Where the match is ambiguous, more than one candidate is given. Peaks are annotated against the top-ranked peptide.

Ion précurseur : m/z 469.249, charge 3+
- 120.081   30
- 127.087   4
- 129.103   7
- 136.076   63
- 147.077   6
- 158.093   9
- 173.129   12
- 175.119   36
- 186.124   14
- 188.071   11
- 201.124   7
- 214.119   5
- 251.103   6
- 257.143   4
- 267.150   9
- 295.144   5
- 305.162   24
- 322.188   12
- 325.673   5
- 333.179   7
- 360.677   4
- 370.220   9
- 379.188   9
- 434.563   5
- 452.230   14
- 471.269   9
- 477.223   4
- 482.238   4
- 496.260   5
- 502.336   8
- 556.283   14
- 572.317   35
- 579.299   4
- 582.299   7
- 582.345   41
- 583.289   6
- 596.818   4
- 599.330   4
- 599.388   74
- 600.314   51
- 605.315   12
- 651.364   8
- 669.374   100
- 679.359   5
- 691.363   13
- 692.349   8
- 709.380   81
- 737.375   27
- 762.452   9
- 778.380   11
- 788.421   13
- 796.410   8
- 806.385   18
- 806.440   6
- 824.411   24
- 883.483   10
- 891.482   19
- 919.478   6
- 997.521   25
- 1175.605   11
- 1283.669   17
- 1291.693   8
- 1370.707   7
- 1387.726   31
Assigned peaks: [(175.119, "y1"), (322.188, "y2"), (582.345, "y4"), (669.374, "y5"), (806.440, "y6"), (596.818, "y9++"), (1291.693, "y10"), (214.119, "b2"), (370.220, "b3"), (600.314, "b5"), (737.375, "b6"), (824.411, "b7"), (158.093, "y1-NH3"), (305.162, "y2-NH3"), (452.230, "y3-NH3"), (651.364, "y5-H2O"), (788.421, "y6-H2O"), (1175.605, "y9-NH3"), (482.238, "b4-NH3"), (582.299, "b5-H2O"), (583.289, "b5-NH3"), (360.677, "b6-NH3++"), (806.385, "b7-H2O"), (919.478, "b8-H2O"), (186.124, "a2"), (572.317, "a5"), (709.380, "a6"), (796.410, "a7"), (173.129, "SL-CO internal"), (201.124, "SL internal"), (267.150, "FF-CO internal"), (295.144, "FF internal"), (120.081, "imm F")]
Ranked matches:
  NVRETHSLFFR (prob. 99%)
Modified residues: none | Chemical formula: C63H96N20O17 | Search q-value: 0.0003 | Neutral mass: 1404.725 Da | Residues the ladder does not order: E4-T5, L8-F9

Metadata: The sample is from Homo sapiens. Conditions of this sample: material: lung tumor tissue; clinical group: non-small cell lung carcinoma; extract: MHC class I immunoprecipitation (W6/32), eluted peptides. Keep in mind that nobody digested this sample with a protease before measuring it. Instrument | orbitrap.